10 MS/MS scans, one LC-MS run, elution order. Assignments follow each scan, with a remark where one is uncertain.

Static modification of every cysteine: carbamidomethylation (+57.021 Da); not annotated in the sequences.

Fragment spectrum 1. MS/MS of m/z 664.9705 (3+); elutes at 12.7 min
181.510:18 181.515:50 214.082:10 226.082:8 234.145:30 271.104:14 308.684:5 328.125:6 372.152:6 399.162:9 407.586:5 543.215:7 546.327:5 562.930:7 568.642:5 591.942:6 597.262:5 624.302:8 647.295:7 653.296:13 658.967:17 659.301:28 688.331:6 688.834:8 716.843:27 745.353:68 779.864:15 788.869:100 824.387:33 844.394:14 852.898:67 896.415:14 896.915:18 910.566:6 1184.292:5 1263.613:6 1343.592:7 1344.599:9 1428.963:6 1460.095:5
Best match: GGSSGASGGGAGRGPSAGSASADSK
How sure: 0.90
From protein: Uncharacterized protein (CHLRE_17g727050v5, A0A2K3CQQ8)
Protein's organism: Chlamydomonas reinhardtii
Precursor neutral mass: 1991.890 Da
Peak labels:
181.510 18 ?
181.515 50 ?
214.082 10 ?
226.082 8 ?
234.145 30 y2
271.104 14 b4-H2O
308.684 5 ?
328.125 6 b5-H2O
372.152 6 ?
399.162 9 b6-H2O
407.586 5 ?
543.215 7 b8-H2O
546.327 5 ?
562.930 7 ?
568.642 5 ?
591.942 6 ?
597.262 5 ?
624.302 8 y14^2
647.295 7 y7-H2O
653.296 13 ?
658.967 17 precursor-H2O^3
659.301 28 precursor-NH3^3
688.331 6 y16^2
688.834 8 y16^2 isotope
716.843 27 y17^2
745.353 68 y18^2
779.864 15 y19-H2O^2
788.869 100 y19^2
824.387 33 y20^2
844.394 14 ?
852.898 67 y21^2
896.415 14 y22^2
896.915 18 y22^2 isotope
910.566 6 ?
1184.292 5 ?
1263.613 6 ?
1343.592 7 ?
1344.599 9 ?
1428.963 6 ?
1460.095 5 ?

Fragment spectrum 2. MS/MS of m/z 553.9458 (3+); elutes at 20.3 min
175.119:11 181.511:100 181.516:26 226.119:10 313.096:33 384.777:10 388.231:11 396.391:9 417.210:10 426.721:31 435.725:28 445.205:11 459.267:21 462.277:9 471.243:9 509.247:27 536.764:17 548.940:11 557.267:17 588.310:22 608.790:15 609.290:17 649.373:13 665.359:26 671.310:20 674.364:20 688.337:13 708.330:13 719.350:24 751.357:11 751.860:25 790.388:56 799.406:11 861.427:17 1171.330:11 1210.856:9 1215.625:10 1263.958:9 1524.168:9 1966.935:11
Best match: AREEANKAAMEAAAAR
How sure: 0.99
From protein: Uncharacterized protein (CHLRE_02g110050v5, A0A2K3E2Y2)
Protein's organism: Chlamydomonas reinhardtii
Precursor neutral mass: 1658.816 Da
Peak labels:
175.119 11 y1
181.511 100 ?
181.516 26 ?
226.119 10 ?
313.096 33 ?
384.777 10 ?
388.231 11 y4
396.391 9 ?
417.210 10 ?
426.721 31 b8-H2O^2
435.725 28 b8^2
445.205 11 ?
459.267 21 y5
462.277 9 ?
471.243 9 b9^2
509.247 27 ?
536.764 17 b10^2
548.940 11 ?
557.267 17 b5
588.310 22 y6
608.790 15 ?
609.290 17 ?
649.373 13 ?
665.359 26 ?
671.310 20 b6
674.364 20 ?
688.337 13 ?
708.330 13 y14-NH3^2
719.350 24 y7
751.357 11 ?
751.860 25 ?
790.388 56 y8
799.406 11 b7
861.427 17 y9
1171.330 11 ?
1210.856 9 ?
1215.625 10 ?
1263.958 9 ?
1524.168 9 ?
1966.935 11 ?

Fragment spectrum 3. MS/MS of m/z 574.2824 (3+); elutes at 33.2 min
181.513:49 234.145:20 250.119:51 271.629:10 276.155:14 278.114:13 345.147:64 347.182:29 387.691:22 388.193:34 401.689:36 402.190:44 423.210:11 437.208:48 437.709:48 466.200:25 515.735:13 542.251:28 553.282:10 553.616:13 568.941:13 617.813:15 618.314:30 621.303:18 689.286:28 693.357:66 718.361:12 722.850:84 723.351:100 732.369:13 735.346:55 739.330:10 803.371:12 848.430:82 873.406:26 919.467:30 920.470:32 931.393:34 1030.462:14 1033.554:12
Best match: CRPQM(+15.99)LALNCNLSK
How sure: 0.99
From protein: Intraflagellar transport protein 121 (CHLRE_11g475000v5, A8JFR3)
Protein's organism: Chlamydomonas reinhardtii
Precursor neutral mass: 1719.825 Da
Peak labels:
181.513 49 ?
234.145 20 y2
250.119 51 ?
271.629 10 b4^2
276.155 14 ?
278.114 13 ?
345.147 64 b5^2
347.182 29 ?
387.691 22 ?
388.193 34 ?
401.689 36 b6^2
402.190 44 ?
423.210 11 ?
437.208 48 b7^2
437.709 48 b7^2 isotope
466.200 25 ?
515.735 13 ?
542.251 28 b4
553.282 10 ?
553.616 13 ?
568.941 13 ?
617.813 15 ?
618.314 30 ?
621.303 18 y5
689.286 28 b5
693.357 66 ?
718.361 12 ?
722.850 84 ?
723.351 100 ?
732.369 13 ?
735.346 55 y6
739.330 10 ?
803.371 12 ?
848.430 82 y7
873.406 26 b7
919.467 30 y8
920.470 32 y8 isotope
931.393 34 ?
1030.462 14 ?
1033.554 12 ?

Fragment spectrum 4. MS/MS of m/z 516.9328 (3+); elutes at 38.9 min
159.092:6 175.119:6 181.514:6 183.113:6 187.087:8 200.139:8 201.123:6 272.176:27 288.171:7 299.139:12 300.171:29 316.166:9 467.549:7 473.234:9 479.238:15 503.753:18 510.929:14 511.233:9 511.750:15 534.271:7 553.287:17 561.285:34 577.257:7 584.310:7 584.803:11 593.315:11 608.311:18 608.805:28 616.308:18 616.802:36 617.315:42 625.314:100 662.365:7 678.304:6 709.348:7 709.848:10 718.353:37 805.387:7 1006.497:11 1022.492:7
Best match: LWQVSQEKEVM(+15.99)R
How sure: 0.55
Runners-up: LW(+15.99)QVSQEKEVMR 0.30
These differ only in where the modification sits.
From protein: Central pair complex 1 (CPC1, Q6J4H1)
Protein's organism: Chlamydomonas reinhardtii
Precursor neutral mass: 1547.777 Da
Peak labels (first sequence):
159.092 6 Imm-W
175.119 6 y1
181.514 6 ?
183.113 6 ?
187.087 8 ?
200.139 8 ?
201.123 6 ?
272.176 27 a2
288.171 7 ?
299.139 12 ?
300.171 29 b2
316.166 9 ?
467.549 7 ?
473.234 9 int SQEK
479.238 15 y11^3
503.753 18 ?
510.929 14 precursor-H2O^3
511.233 9 ?
511.750 15 y8^2
534.271 7 ?
553.287 17 ?
561.285 34 y9^2
577.257 7 ?
584.310 7 ?
584.803 11 ?
593.315 11 y10-CH4SO^2
608.311 18 ?
608.805 28 ?
616.308 18 y10-H2O^2
616.802 36 y10-NH3^2
617.315 42 ?
625.314 100 y10^2
662.365 7 ?
678.304 6 ?
709.348 7 y11-H2O^2
709.848 10 y11-H2O^2 isotope
718.353 37 y11^2
805.387 7 ?
1006.497 11 ?
1022.492 7 y8

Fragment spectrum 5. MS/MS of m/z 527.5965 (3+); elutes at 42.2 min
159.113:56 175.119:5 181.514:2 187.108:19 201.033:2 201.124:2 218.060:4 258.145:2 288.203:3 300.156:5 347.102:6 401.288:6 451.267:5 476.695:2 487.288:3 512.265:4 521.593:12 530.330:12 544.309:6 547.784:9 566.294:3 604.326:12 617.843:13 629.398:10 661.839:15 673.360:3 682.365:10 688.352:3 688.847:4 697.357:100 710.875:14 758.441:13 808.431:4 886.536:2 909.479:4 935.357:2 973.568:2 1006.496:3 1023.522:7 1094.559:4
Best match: CGEFNSKEVELIR
How sure: 0.99
From protein: Obg-like ATPase 1 (CHLRE_02g083600v5, A8I882)
Protein's organism: Chlamydomonas reinhardtii
Precursor neutral mass: 1579.768 Da
Peak labels:
159.113 56 ?
175.119 5 y1
181.514 2 ?
187.108 19 ?
201.033 2 ?
201.124 2 ?
218.060 4 b2
258.145 2 ?
288.203 3 y2
300.156 5 ?
347.102 6 b3
401.288 6 y3
451.267 5 ?
476.695 2 b8^2
487.288 3 y8^2
512.265 4 ?
521.593 12 precursor-H2O^3
530.330 12 y4
544.309 6 y9^2
547.784 9 ?
566.294 3 ?
604.326 12 ?
617.843 13 y10^2
629.398 10 y5
661.839 15 ?
673.360 3 y11-H2O^2
682.365 10 y11^2
688.352 3 ?
688.847 4 ?
697.357 100 ?
710.875 14 y12^2
758.441 13 y6
808.431 4 ?
886.536 2 y7
909.479 4 ?
935.357 2 b8-NH3
973.568 2 y8
1006.496 3 ?
1023.522 7 ?
1094.559 4 ?

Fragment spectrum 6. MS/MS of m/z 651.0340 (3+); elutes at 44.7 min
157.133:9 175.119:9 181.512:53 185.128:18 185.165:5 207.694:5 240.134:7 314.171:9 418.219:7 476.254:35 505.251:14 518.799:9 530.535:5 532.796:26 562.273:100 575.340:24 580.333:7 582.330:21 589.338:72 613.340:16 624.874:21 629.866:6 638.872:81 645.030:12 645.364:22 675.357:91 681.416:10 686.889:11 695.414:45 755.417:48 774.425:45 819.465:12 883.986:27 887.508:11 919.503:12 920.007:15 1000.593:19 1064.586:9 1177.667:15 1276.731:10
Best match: LAEKHRTDLLVLGSWGR
How sure: 0.99
From protein: UspA domain-containing protein (CHLRE_03g211521v5, A0A2K3DZW6)
Protein's organism: Chlamydomonas reinhardtii
Precursor neutral mass: 1950.080 Da
Peak labels:
157.133 9 a2
175.119 9 y1
181.512 53 ?
185.128 18 b2
185.165 5 ?
207.694 5 ?
240.134 7 ?
314.171 9 b3
418.219 7 y3
476.254 35 b8^2
505.251 14 y4
518.799 9 ?
530.535 5 ?
532.796 26 b9^2
562.273 100 y5
575.340 24 ?
580.333 7 b10-H2O^2
582.330 21 ?
589.338 72 b10^2
613.340 16 y16^3
624.874 21 ?
629.866 6 b11-H2O^2
638.872 81 b11^2
645.030 12 precursor-H2O^3
645.364 22 precursor-NH3^3
675.357 91 y6
681.416 10 ?
686.889 11 y12^2
695.414 45 b12^2
755.417 48 y13^2
774.425 45 y7
819.465 12 y14^2
883.986 27 y15^2
887.508 11 y8
919.503 12 y16^2
920.007 15 y16^2 isotope
1000.593 19 y9
1064.586 9 b9
1177.667 15 b10
1276.731 10 b11

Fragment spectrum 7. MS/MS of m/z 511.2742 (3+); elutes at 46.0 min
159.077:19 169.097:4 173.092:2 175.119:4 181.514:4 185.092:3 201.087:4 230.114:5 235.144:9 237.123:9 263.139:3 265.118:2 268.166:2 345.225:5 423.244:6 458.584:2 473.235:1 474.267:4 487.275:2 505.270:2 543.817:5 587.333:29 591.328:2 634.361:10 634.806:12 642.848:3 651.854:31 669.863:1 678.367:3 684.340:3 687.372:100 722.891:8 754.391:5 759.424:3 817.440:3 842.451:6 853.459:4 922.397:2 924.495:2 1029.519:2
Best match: SAAESLRTELEAVR
How sure: 0.99
From protein: Uncharacterized protein (CHLRE_12g542700v5, A0A2K3D6S4)
Protein's organism: Chlamydomonas reinhardtii
Precursor neutral mass: 1530.801 Da
Peak labels:
159.077 19 b2
169.097 4 ?
173.092 2 int AE-CO
175.119 4 y1
181.514 4 ?
185.092 3 ?
201.087 4 int AE
230.114 5 b3
235.144 9 ?
237.123 9 ?
263.139 3 ?
265.118 2 ?
268.166 2 ?
345.225 5 y3
423.244 6 ?
458.584 2 y12^3
473.235 1 b9^2
474.267 4 y4
487.275 2 y8^2
505.270 2 precursor-H2O^3
543.817 5 y9^2
587.333 29 y10^2
591.328 2 ?
634.361 10 ?
634.806 12 ?
642.848 3 y11-H2O^2
651.854 31 y11^2
669.863 1 ?
678.367 3 y12-H2O^2
684.340 3 ?
687.372 100 y12^2
722.891 8 y13^2
754.391 5 ?
759.424 3 ?
817.440 3 y7
842.451 6 ?
853.459 4 ?
922.397 2 ?
924.495 2 ?
1029.519 2 ?

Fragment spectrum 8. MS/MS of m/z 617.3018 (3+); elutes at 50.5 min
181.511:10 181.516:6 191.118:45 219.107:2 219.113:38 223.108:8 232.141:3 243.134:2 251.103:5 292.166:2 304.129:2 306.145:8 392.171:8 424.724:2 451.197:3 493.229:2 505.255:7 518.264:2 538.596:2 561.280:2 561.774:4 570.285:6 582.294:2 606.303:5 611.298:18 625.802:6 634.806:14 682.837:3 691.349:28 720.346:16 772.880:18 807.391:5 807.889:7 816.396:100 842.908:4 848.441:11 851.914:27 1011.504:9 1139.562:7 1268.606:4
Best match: FASYLEQYKNTICGR
How sure: 0.99
From protein: Protein MEMO1 (CHLRE_02g096200v5, A0A2K3E1W3)
Protein's organism: Chlamydomonas reinhardtii
Precursor neutral mass: 1848.884 Da
Peak labels:
181.511 10 ?
181.516 6 ?
191.118 45 a2
219.107 2 ?
219.113 38 b2
223.108 8 int SY-CO
232.141 3 y2
243.134 2 int LE
251.103 5 int SY
292.166 2 int YK
304.129 2 ?
306.145 8 b3
392.171 8 y3
424.724 2 y7^2
451.197 3 b4-H2O
493.229 2 int SYLE
505.255 7 y4
518.264 2 ?
538.596 2 ?
561.280 2 y9-H2O^2
561.774 4 y9-NH3^2
570.285 6 y9^2
582.294 2 b5
606.303 5 y5
611.298 18 precursor-H2O^3
625.802 6 y10-H2O^2
634.806 14 y10^2
682.837 3 y11-NH3^2
691.349 28 y11^2
720.346 16 y6
772.880 18 y12^2
807.391 5 y13-H2O^2
807.889 7 y13-NH3^2
816.396 100 y13^2
842.908 4 y14-H2O^2
848.441 11 y7
851.914 27 y14^2
1011.504 9 y8
1139.562 7 y9
1268.606 4 y10

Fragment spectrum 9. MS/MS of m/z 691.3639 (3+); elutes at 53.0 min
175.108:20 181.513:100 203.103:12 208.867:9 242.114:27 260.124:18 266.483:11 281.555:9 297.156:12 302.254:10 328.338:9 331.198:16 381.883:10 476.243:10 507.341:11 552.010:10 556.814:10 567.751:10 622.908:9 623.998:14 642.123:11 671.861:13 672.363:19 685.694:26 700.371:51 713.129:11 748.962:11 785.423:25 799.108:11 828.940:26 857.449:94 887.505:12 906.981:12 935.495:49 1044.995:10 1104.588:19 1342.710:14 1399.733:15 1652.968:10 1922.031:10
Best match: TTGVGSGLGPAATDDKLAWVR
How sure: 0.90
From protein: Uncharacterized protein (CHLRE_01g040600v5, A0A2K3E7E5)
Protein's organism: Chlamydomonas reinhardtii
Precursor neutral mass: 2071.070 Da
Peak labels:
175.108 20 a2
181.513 100 ?
203.103 12 b2
208.867 9 ?
242.114 27 b3-H2O
260.124 18 b3
266.483 11 ?
281.555 9 ?
297.156 12 int GPAA
302.254 10 ?
328.338 9 ?
331.198 16 ?
381.883 10 ?
476.243 10 ?
507.341 11 ?
552.010 10 ?
556.814 10 ?
567.751 10 ?
622.908 9 ?
623.998 14 y19^3
642.123 11 ?
671.861 13 y12^2
672.363 19 y12^2 isotope
685.694 26 precursor-NH3^3
700.371 51 y13^2
713.129 11 ?
748.962 11 ?
785.423 25 y15^2
799.108 11 ?
828.940 26 y16^2
857.449 94 y17^2
887.505 12 y7
906.981 12 y18^2
935.495 49 y19^2
1044.995 10 ?
1104.588 19 ?
1342.710 14 y12
1399.733 15 y13
1652.968 10 ?
1922.031 10 ?

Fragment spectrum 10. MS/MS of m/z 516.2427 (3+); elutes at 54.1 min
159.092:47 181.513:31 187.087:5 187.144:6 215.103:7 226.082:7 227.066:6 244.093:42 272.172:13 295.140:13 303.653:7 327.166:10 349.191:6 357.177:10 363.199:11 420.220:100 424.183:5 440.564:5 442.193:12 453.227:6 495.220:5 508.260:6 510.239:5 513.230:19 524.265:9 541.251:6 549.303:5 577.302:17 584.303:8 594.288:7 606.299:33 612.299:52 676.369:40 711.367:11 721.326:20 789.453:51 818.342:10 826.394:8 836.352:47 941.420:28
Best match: APSAADVVDDWGSTR
How sure: 0.98
From protein: Uncharacterized protein (CHLRE_16g688050v5, A0A2K3CUK8)
Protein's organism: Chlamydomonas reinhardtii
Precursor neutral mass: 1545.706 Da
Peak labels:
159.092 47 Imm-W
181.513 31 ?
187.087 5 ?
187.144 6 ?
215.103 7 int DV
226.082 7 ?
227.066 6 ?
244.093 42 ?
272.172 13 ?
295.140 13 y5-NH3^2
303.653 7 y5^2
327.166 10 b4
349.191 6 ?
357.177 10 int AADV
363.199 11 y3
420.220 100 y4
424.183 5 ?
440.564 5 ?
442.193 12 int PSAAD
453.227 6 ?
495.220 5 b6-H2O
508.260 6 ?
510.239 5 precursor-H2O^3
513.230 19 b6
524.265 9 ?
541.251 6 ?
549.303 5 ?
577.302 17 ?
584.303 8 a7
594.288 7 b7-H2O
606.299 33 y5
612.299 52 b7
676.369 40 ?
711.367 11 b8
721.326 20 y6
789.453 51 ?
818.342 10 y7-H2O
826.394 8 b9
836.352 47 y7
941.420 28 b10

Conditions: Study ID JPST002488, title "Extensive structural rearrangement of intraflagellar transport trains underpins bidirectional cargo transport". The sample analysed here came from Chlamydomonas reinhardtii. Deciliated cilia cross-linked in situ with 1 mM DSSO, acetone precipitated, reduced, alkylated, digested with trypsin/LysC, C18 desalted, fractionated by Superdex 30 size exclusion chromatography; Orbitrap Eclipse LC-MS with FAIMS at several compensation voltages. The sample: strain: CC-4422 (dhc1b-3, mt+); genotype: dhc1b-3 temperature-sensitive dynein-2 heavy chain mutant; material: cilia; treatment: 34 °C for 10 hours, in situ DSSO cross-linking; medium: Tris-acetate-phosphate (TAP); extract: DSSO cross-linked peptides, size exclusion chromatography fraction; fraction: SEC B12. Proteins were cut into peptides with trypsin. Note that the instrument was Orbitrap Eclipse.